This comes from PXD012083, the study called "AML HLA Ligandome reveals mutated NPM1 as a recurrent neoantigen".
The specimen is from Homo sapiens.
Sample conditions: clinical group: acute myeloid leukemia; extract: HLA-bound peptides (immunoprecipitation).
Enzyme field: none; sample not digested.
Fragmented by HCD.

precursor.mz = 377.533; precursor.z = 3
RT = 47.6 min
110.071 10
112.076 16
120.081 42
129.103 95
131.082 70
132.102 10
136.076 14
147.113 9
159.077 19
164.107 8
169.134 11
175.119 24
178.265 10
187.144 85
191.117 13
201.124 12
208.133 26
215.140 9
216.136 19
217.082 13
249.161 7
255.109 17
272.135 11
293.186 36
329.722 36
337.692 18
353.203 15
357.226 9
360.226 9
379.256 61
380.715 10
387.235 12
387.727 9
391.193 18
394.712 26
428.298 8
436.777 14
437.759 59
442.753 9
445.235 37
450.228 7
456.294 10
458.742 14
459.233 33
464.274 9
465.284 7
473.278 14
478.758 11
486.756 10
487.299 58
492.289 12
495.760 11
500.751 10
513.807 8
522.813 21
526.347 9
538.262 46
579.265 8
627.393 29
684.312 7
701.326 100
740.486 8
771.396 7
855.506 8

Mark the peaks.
{"120.081": "imm F", "136.076": "imm Y", "175.119": "y1", "187.144": "a2", "215.140": "b2", "391.193": "y3", "538.262": "y4", "701.326": "y5"}

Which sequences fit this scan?
TISKYFSER
Certainty: firm, 99%

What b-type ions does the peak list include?
b2.

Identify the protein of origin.
Proteasome activator complex subunit 2 (PSME2, Q9UL46), residues 163 to 171.

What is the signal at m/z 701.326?
The peak at m/z 701.326 comes from y5, that is, the last 5 residues (YFSER), charge 1+.

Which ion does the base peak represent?
That's y5 at m/z 701.326, in other words the last 5 residues (YFSER), charge 1+.